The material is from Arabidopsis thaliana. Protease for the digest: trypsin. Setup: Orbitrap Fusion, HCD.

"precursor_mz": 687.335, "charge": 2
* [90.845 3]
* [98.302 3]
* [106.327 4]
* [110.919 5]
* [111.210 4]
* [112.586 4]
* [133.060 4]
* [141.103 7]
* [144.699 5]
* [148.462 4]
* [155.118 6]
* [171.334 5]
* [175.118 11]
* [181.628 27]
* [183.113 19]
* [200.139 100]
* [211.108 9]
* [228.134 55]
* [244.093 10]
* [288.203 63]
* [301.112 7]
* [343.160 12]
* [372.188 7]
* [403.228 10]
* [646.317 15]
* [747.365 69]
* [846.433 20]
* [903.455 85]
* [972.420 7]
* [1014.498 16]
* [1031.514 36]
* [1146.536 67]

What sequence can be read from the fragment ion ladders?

The 2+ precursor ion, m/z 687.335, has neutral mass 1372.655 Da.

y series (read from the C-terminus; start 19.018, water plus a proton):
y1 175.118: +156.100 = R
y2 288.203: +113.085 = L/I
y3 403.228: +115.025 = D
y5 646.317: +243.089 = a mass that would fit D + Q, or E + N, or G + W
y6 747.365: +101.048 = T
y7 846.433: +99.068 = V
y8 903.455: +57.022 = G
y9 1031.514: +128.059 = Q
y10 1146.536: +115.022 = D
End of the y ladder to MH+: 227.13 = a mass that would fit A + R, or L/I + N, or Q + V

Take a proton (1.007) as the start and read the b series from the N-terminus:
b2 228.134: +227.127 = a mass that would fit A + R, or L/I + N, or Q + V
b3 343.160: +115.026 = D

Sequence with mass gaps: <227.127>DQGVT<243.089>DLR. Any L could be I.

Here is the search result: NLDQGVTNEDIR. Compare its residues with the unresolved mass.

227.127: NL, 227.127 by calculation
243.089: NE, 243.086 by calculation
Peptide mass: 1372.658 Da (calculated).

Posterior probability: 99%
Fragment matches: [(175.12, "y1"), (200.14, "a2"), (211.11, "b2-NH3"), (228.13, "b2"), (244.09, "int(DQ)"), (288.20, "y2"), (301.11, "int(DQG)"), (343.16, "b3"), (372.19, "int(GVTN)"), (403.23, "y3"), (646.32, "y5"), (747.37, "y6"), (846.43, "y7"), (903.46, "y8"), (1031.51, "y9"), (1146.54, "y10")]